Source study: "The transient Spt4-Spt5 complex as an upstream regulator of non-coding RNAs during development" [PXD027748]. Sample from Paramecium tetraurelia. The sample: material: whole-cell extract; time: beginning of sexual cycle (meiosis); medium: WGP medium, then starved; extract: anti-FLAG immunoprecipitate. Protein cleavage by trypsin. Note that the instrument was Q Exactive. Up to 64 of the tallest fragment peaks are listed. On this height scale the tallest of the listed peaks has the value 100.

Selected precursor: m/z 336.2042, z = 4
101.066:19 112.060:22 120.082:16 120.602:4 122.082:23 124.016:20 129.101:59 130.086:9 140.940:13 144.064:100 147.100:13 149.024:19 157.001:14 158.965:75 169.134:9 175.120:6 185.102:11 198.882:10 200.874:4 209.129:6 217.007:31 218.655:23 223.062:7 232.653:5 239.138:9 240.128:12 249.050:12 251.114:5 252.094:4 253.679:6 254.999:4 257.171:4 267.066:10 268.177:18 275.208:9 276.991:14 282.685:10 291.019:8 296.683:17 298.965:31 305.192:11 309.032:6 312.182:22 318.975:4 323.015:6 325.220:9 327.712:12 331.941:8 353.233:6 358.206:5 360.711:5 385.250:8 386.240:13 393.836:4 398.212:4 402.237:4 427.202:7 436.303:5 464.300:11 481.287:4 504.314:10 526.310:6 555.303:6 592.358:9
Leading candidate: KRPVQQTTQKK (confidence 0.90)
Molecular formula: C57H104N20O17
Calculated mass: 1340.7888 Da
Cleavages seen: 3 of 10
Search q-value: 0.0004
Neutral mass: 1340.788 Da
Fragment annotation: 129.101 y1-H2O; 130.086 y1-NH3; 232.653 b4-NH3^2; 268.177 b2-NH3; 275.208 y2; 296.683 b5-NH3^2; 305.192 b5^2; 358.206 y6-H2O^2; 360.711 b6-NH3^2; 386.240 y3-NH3; 464.300 b4-NH3; 504.314 y4; 592.358 b5-NH3